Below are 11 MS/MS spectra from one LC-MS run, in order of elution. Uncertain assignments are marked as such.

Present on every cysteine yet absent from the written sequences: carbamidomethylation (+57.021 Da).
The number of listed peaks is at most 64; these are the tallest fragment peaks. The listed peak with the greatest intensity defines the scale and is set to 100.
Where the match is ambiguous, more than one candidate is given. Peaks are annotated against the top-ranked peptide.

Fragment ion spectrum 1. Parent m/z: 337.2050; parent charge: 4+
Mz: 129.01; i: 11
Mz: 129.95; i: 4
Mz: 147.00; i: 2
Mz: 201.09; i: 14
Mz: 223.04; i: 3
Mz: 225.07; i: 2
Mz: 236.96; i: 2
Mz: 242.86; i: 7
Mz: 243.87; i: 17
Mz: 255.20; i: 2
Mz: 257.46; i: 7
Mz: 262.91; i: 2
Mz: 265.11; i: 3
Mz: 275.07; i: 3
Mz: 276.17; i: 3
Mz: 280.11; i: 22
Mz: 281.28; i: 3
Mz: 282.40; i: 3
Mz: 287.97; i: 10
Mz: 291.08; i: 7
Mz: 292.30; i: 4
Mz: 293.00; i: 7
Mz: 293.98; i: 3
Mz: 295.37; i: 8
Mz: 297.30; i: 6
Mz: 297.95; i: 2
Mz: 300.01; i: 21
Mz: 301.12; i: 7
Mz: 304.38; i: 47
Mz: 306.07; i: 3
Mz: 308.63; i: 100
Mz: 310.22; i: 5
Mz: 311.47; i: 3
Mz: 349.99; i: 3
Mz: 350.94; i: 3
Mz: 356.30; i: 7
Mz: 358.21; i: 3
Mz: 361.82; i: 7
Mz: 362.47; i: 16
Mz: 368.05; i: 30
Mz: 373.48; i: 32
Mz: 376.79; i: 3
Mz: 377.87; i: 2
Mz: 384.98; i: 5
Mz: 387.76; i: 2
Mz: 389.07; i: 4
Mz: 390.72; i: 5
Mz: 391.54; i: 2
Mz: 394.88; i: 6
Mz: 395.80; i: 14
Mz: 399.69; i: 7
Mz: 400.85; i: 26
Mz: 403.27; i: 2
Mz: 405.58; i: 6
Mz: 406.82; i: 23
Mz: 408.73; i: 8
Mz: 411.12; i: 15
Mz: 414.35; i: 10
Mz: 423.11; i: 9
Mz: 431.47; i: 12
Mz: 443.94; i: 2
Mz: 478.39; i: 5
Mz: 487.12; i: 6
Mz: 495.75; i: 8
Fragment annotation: 147.00 = y1 +Q, 275.07 = y2 +K, 403.27 = y3 +K, 395.80 = y6^2+ +MKQ, 431.47 = y7^2+ +A, 287.97 = y7^3+, 495.75 = y8^2+ +K, 373.48 = y9^3+ +K, 411.12 = y10^3+ +L, 408.73 = b7^2+, 400.85 = b10^3+ +QKK, 201.09 = a2
Candidate: DLKKAMKQKKQ
Confidence in the match: secure, 99%
Explained intensity: 23%; Bonds covered: 9 of 10

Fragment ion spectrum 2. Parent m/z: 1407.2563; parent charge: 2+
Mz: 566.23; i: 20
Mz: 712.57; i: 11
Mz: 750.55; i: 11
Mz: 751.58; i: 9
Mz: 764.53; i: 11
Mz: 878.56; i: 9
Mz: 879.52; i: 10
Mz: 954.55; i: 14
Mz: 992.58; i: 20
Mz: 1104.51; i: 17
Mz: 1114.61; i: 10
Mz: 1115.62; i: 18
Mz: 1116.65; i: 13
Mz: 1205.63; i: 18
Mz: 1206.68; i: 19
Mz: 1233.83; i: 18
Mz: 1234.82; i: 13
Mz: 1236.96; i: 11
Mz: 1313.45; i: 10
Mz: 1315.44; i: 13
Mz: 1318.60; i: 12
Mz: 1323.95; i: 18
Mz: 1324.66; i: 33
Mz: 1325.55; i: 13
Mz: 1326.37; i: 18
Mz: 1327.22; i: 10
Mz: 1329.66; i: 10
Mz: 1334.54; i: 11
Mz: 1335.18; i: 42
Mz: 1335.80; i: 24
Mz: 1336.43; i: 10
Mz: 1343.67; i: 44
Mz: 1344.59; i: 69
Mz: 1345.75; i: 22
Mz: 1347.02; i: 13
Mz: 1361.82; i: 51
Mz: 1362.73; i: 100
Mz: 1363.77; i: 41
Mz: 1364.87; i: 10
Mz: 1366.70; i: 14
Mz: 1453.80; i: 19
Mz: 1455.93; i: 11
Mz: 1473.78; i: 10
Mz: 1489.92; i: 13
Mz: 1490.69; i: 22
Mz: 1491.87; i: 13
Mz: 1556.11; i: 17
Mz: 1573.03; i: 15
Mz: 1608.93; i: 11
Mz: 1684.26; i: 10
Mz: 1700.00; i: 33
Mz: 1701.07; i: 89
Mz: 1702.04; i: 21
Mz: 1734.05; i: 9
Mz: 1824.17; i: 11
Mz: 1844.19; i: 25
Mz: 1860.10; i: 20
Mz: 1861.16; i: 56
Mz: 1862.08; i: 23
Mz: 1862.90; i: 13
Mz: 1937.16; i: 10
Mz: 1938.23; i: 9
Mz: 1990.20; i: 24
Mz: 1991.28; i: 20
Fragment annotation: 764.53 = y6, 878.56 = y7 +N, 1104.51 = y9 +LL, 1205.63 = y10 +T, 1361.82 = y12 +GV, 1489.92 = y13 +K, 1700.00 = y15 +PL, 1860.10 = y16 +C, 1115.62 = y19^2+ +QIE, 712.57 = b7, 954.55 = b9 +IE, 1114.61 = b10 +C, 1324.66 = b12 +PL, 1608.93 = b15 +KGV, 566.23 = b6-H2O, 1325.55 = b12 isotope
Candidate: PAGTKEQIECPLKGVTLLNSPRYNK
Confidence in the match: probable, 90%
Explained intensity: 22%; Bonds covered: 10 of 24

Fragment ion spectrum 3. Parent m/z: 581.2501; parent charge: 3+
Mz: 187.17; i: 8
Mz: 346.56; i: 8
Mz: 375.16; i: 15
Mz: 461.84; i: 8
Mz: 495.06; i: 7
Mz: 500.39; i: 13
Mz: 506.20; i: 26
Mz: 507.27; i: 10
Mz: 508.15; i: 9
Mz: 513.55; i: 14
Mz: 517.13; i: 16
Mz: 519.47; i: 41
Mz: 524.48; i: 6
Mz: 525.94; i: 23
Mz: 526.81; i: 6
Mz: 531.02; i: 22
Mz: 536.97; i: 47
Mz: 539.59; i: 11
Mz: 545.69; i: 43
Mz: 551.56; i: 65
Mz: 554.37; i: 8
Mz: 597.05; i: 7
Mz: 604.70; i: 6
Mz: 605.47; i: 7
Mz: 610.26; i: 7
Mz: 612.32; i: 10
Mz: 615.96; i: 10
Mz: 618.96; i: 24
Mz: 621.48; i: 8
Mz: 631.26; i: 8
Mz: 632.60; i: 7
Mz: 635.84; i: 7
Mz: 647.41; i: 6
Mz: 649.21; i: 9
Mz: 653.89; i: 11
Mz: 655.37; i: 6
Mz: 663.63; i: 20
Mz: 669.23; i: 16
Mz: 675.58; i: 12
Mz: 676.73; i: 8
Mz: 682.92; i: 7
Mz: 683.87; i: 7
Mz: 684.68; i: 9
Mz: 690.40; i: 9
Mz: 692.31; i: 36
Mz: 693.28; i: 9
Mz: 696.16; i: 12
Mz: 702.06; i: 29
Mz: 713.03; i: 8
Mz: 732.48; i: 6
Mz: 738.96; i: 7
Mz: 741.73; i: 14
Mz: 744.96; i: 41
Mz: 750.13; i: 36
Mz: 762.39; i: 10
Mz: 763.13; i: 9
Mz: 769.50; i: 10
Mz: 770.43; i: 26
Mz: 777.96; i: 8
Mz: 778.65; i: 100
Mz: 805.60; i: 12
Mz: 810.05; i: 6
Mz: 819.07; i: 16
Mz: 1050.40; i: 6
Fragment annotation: 375.16 = y3 +NKN, 506.20 = y4 +M, 692.31 = y5 +W, 539.59 = y8^2+ +EEQ, 750.13 = y11^2+ +PWH, 500.39 = y11^3+, 778.65 = y12^2+ +G, 519.47 = y12^3+, 187.17 = b2 +DA, 461.84 = b8^2+, 1050.40 = b9 +Q, 525.94 = b9^2+, 618.96 = b10^2+ +W, 684.68 = b11^2+ +M, 805.60 = b13^2+ +NK, 769.50 = y12-H2O^2+, 732.48 = b12-H2O^2+, 507.27 = y4 isotope, 693.28 = y5 isotope
Candidate: DAGPWHEEQWMNKN
Confidence in the match: secure, 99%
Explained intensity: 39%; Bonds covered: 8 of 13

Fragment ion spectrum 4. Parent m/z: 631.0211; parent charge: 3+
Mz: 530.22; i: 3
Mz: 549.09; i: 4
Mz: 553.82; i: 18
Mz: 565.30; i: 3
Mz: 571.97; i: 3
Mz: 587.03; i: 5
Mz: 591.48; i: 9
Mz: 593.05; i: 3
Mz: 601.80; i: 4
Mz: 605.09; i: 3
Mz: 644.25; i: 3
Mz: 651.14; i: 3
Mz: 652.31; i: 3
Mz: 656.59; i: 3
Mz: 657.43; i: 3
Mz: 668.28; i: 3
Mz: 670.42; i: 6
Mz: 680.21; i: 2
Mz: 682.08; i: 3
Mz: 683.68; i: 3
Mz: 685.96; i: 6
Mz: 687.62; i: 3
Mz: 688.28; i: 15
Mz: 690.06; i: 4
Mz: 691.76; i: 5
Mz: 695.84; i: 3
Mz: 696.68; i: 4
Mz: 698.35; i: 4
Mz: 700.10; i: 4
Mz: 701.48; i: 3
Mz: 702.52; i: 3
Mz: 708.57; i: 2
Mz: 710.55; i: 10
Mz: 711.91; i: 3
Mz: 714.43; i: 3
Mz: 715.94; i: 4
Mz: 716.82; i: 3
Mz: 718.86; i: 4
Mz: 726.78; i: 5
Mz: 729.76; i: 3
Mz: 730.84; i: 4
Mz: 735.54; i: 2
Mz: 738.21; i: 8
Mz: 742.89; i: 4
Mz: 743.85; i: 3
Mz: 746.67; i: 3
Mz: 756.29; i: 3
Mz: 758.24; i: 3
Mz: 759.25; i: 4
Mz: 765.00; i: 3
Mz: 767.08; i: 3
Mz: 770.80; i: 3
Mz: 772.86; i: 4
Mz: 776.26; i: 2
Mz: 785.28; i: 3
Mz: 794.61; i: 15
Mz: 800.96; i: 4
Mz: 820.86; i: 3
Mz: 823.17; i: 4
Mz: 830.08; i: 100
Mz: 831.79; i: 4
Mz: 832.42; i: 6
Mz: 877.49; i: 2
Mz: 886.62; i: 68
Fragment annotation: 688.28 = b13^2+, 738.21 = b14^2+ +V, 830.08 = b16^2+ +LA, 553.82 = b16^3+, 886.62 = b17^2+ +I, 591.48 = b17^3+, 794.61 = b15^2+ or y15-H2O^2+
Candidate: DLGTACGKLFRVGVLAIT
Confidence in the match: probable, 90%
Explained intensity: 54%; Bonds covered: 4 of 17

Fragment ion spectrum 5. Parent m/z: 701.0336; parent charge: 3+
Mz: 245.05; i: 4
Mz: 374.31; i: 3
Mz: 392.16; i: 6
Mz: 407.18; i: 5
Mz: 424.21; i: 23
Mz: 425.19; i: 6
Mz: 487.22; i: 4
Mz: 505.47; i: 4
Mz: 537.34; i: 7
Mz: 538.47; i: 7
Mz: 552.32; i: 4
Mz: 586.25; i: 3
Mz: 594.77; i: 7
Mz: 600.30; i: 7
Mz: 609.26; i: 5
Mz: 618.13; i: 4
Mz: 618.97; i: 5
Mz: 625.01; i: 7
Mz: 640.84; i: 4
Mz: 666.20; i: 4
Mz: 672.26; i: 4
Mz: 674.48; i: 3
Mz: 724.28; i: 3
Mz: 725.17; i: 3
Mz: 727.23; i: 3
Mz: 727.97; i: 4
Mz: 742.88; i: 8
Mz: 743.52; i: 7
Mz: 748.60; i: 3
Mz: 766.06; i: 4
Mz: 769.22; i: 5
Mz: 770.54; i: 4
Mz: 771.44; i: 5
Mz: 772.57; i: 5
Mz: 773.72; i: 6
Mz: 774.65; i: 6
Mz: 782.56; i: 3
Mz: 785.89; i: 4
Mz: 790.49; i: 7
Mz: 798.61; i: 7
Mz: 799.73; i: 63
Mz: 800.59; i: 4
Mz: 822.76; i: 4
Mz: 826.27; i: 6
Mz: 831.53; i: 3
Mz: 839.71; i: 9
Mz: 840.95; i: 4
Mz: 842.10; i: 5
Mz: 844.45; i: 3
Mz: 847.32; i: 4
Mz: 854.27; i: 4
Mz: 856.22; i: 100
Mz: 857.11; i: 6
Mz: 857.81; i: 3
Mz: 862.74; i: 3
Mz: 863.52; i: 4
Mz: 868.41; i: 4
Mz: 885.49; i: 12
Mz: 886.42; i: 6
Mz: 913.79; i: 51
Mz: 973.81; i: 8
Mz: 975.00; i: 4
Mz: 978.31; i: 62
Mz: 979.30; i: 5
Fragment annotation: 424.21 = y4, 537.34 = y5 +L, 771.44 = y7 +SF, 885.49 = y8 +N, 839.71 = b14^2+, 425.19 = y4 isotope, 886.42 = y8 isotope
Candidate: DDFKTRLNILNSFLPGNH
Confidence in the match: probable, 90%
Explained intensity: 11%; Bonds covered: 4 of 17

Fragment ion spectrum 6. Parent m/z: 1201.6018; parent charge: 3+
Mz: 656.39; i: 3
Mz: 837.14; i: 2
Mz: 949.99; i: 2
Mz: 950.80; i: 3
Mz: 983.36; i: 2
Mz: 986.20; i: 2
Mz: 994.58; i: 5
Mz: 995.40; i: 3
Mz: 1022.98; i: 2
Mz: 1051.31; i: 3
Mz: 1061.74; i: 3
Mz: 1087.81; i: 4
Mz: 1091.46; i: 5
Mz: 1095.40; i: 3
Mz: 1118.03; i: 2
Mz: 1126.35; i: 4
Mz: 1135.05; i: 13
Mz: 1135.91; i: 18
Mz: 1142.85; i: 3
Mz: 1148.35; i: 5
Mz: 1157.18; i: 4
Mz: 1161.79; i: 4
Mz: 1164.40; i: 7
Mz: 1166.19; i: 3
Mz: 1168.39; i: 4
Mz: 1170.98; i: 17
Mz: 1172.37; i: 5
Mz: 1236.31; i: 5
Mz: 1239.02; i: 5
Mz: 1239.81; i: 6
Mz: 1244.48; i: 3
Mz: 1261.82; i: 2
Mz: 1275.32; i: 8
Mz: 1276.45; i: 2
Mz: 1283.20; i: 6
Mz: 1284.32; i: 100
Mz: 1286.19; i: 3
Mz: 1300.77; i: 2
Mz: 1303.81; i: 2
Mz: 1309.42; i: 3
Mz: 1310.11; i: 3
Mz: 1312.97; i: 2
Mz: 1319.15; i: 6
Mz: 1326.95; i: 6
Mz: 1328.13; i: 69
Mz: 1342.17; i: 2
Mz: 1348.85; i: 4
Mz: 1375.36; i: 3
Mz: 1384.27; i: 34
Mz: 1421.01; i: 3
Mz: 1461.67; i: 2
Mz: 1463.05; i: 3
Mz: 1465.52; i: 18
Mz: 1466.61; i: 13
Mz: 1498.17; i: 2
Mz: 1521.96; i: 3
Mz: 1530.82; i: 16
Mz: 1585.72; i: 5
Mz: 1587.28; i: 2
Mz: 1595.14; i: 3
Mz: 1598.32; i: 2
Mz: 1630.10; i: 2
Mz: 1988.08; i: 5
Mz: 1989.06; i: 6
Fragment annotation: 1348.85 = y13, 1988.08 = y18, 994.58 = y18^2+, 1051.31 = y19^2+ +L, 1135.05 = y21^2+ +PA, 1170.98 = y22^2+ +A, 1465.52 = y27^2+, 949.99 = b17^2+, 1989.06 = y18 isotope
Candidate: DETAQEYLSPEAPALPWKEVTARVIKAESSSEA
Confidence in the match: probable, 90%
Explained intensity: 15%; Bonds covered: 7 of 32

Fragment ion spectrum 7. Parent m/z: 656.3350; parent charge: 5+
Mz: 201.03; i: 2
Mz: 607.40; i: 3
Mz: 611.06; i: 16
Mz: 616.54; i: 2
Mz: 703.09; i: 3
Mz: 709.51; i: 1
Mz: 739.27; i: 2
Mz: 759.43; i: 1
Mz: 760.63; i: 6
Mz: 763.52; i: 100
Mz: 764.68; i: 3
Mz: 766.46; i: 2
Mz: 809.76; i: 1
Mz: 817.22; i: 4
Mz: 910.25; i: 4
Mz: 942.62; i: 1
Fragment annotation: 703.09 = y12^2+, 760.63 = y13^2+ +D, 817.22 = y14^2+ +I, 910.25 = y15^2+ +W
Candidate: DLPQNGKVMAEYIWIDGFNHLRSKTMTL
Confidence in the match: uncertain, 60%
Competing matches: another sequence or form (uncertain, 40%)

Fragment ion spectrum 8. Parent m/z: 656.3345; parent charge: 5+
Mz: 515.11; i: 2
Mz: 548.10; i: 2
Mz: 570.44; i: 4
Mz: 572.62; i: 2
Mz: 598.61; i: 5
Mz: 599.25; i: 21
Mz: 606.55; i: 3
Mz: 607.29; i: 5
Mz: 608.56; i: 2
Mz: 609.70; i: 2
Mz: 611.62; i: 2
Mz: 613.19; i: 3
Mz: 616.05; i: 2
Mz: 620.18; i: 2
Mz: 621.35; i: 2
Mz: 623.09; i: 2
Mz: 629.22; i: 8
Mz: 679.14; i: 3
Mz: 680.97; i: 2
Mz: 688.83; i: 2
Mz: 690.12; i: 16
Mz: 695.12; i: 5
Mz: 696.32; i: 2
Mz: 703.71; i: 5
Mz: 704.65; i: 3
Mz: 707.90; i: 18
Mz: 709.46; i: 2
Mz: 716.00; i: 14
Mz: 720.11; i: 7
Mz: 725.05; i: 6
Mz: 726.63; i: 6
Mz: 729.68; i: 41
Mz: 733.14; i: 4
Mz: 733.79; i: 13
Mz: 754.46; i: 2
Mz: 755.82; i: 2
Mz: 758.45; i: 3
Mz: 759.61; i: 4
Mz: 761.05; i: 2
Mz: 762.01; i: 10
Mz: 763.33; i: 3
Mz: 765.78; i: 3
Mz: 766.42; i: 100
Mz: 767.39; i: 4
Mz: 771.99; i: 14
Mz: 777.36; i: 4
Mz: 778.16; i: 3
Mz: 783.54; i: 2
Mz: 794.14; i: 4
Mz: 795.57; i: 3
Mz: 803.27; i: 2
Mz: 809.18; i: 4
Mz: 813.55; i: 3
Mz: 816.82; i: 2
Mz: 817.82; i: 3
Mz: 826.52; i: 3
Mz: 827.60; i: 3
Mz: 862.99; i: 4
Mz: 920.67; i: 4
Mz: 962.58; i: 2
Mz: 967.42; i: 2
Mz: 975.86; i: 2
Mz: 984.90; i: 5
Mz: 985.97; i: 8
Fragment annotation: 599.25 = y11^2+, 733.79 = y20^3+
Candidate: DTFSAFGKILSCKVAVDELGNAKGYGFVHF
Confidence in the match: secure, 99%
Explained intensity: 8%; Bonds covered: 2 of 29

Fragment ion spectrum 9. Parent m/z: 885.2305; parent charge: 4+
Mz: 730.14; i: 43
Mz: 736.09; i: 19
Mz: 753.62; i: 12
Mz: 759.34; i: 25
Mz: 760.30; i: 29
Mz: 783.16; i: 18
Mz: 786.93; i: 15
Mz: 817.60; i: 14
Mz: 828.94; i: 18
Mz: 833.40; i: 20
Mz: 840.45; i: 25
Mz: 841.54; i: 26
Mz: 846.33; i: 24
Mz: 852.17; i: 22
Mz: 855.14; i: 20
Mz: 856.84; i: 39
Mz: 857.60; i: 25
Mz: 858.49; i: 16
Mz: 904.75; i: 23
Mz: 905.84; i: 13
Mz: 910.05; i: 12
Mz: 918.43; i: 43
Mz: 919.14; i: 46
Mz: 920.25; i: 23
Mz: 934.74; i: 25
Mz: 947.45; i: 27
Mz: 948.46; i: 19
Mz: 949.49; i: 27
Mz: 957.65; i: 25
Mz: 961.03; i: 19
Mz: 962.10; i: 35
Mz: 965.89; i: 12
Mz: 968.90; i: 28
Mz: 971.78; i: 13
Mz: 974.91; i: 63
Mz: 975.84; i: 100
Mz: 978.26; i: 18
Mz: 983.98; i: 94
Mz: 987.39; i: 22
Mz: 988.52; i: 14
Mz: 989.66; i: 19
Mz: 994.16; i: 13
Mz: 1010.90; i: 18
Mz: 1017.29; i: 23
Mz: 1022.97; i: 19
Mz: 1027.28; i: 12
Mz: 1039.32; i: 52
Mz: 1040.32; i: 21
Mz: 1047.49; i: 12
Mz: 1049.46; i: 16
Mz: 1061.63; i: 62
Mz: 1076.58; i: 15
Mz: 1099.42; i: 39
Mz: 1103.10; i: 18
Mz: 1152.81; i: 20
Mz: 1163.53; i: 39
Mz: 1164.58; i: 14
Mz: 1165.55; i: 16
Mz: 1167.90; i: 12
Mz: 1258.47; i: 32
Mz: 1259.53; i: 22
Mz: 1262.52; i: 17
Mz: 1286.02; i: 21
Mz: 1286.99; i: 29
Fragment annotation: 759.34 = y7, 947.45 = y9 +GM, 1076.58 = y10 +E, 1163.53 = y11 +S, 1262.52 = y12 +V, 852.17 = y16^2+, 918.43 = b16^2+, 974.91 = b17^2+ +L, 1039.32 = b18^2+ +K, 1103.10 = b19^2+ +Q, 948.46 = y9 isotope, 1164.58 = y11 isotope
Candidate: DLNNAREISRHIVFAVLKQAVSEGMSTVDLPK
Confidence in the match: probable, 90%
Explained intensity: 21%; Bonds covered: 9 of 31

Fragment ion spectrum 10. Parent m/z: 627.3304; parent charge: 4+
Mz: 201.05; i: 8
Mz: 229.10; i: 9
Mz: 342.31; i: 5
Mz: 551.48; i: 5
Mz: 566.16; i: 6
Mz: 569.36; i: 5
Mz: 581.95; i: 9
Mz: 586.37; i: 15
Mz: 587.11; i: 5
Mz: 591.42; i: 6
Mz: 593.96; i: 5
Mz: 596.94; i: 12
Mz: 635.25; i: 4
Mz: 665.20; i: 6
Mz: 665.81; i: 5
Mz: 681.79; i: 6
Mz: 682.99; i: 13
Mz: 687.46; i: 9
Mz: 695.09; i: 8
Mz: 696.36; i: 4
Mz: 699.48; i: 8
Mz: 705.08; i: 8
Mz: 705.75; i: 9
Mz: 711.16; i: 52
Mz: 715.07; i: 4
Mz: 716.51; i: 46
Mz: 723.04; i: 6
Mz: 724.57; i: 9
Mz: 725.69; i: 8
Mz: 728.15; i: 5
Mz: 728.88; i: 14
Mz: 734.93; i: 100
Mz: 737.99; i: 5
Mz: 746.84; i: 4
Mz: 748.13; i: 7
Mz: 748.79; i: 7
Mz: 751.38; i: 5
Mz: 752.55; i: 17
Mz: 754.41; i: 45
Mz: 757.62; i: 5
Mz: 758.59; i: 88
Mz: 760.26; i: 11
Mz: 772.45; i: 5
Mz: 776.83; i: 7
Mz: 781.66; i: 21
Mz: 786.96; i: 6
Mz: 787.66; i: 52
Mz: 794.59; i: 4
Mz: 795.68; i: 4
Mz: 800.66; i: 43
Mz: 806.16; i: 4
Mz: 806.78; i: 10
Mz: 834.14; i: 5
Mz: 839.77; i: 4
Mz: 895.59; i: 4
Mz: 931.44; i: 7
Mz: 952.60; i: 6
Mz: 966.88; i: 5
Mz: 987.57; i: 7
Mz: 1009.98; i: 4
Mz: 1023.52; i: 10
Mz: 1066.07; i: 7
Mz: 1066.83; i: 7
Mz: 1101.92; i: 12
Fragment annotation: 760.26 = y23^3+, 229.10 = b2 +DL, 952.60 = b9, 1023.52 = b10 +A, 687.46 = b19^3+, 1066.07 = b20^2+ +A, 711.16 = b20^3+, 1101.92 = b21^2+ +A, 734.93 = b21^3+, 758.59 = b22^3+ +A, 787.66 = b23^3+ +S, 806.78 = b24^3+ +G, 201.05 = a2
Candidate: DLINNLGVIAKSGTKQFMEAAASGA
Confidence in the match: secure, 98%
Explained intensity: 44%; Bonds covered: 9 of 24

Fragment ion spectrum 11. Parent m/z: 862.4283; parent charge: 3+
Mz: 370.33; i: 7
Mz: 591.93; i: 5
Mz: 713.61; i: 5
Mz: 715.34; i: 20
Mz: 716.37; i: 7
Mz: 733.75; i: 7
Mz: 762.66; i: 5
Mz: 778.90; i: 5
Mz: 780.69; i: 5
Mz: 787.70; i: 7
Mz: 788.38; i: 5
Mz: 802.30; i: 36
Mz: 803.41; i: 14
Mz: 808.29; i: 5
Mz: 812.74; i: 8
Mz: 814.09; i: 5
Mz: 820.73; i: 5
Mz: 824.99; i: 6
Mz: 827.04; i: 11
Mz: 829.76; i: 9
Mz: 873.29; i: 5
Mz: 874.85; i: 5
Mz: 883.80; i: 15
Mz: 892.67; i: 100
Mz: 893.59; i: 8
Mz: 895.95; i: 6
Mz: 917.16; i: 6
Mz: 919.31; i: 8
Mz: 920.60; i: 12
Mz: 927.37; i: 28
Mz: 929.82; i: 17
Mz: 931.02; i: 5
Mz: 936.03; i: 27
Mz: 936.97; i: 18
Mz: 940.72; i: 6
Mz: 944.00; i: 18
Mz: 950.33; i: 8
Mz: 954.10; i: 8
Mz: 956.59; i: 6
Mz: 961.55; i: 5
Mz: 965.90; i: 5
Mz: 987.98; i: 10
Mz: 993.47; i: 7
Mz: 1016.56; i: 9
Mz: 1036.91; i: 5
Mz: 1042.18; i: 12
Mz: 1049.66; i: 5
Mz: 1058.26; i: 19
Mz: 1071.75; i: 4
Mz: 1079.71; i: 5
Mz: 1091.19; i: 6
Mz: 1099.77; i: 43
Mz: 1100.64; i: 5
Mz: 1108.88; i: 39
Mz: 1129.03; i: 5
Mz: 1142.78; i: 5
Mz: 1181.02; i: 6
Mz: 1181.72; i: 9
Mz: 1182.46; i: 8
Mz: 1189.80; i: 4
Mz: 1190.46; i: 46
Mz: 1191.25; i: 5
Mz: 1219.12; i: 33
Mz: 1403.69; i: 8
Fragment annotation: 715.34 = y6, 802.30 = y7 +S, 1403.69 = y12, 956.59 = b10, 1182.46 = b12 +LL, 591.93 = b12^2+, 778.90 = b15^2+ +NM(ox)L, 892.67 = b17^2+ +NI, 936.03 = b18^2+ +S, 1058.26 = b20^2+ +PF, 1108.88 = b21^2+ +T, 1190.46 = b22^2+ +Y, 827.04 = b16-H2O^2+, 1099.77 = b21-H2O^2+, 883.80 = b17-H2O^2+ or b17-NH3^2+, 927.37 = b18-H2O^2+ or b18-NH3^2+, 716.37 = y6 isotope, 803.41 = y7 isotope
Candidate: DAKVGPSEATLLNM(ox)LNISPFTYGM
Confidence in the match: probable, 90%
Explained intensity: 55%; Bonds covered: 8 of 23

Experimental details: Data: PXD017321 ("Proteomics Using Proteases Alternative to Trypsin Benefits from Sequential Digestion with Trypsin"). Organism: Schizosaccharomyces pombe OY26. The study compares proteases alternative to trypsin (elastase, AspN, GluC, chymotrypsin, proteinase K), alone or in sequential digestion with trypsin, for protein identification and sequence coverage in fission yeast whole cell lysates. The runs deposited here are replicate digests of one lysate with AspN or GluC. Conditions of this sample: strain: oy26; material: whole cell lysate; extract: in-gel digest with AspN. Protein digestion was performed with Asp-N. Instrument and fragmentation method: LTQ Orbitrap Elite, CID. Fragments were measured at unit resolution, so match them within 0.5 m/z.